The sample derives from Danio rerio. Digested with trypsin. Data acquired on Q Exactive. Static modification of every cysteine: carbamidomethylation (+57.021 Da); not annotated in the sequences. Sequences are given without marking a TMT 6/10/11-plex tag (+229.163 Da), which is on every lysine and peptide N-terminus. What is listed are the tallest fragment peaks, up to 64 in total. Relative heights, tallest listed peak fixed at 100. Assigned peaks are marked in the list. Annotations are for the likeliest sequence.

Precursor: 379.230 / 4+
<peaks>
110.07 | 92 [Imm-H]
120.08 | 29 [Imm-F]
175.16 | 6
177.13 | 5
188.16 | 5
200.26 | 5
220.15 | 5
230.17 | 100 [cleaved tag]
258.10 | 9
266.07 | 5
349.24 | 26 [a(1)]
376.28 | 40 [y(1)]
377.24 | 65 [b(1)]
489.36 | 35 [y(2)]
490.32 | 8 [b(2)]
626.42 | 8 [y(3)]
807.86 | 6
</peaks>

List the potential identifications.
FLNFHHIK 99%

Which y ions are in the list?
y1, y2 and y3.

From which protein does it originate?
4-hydroxyphenylpyruvate dioxygenase (hpd, Q6TGZ5), residues 16 to 23 (not unique: other genes encoding it, 1).

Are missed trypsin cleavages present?
No, none.

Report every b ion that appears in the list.
b1 and b2.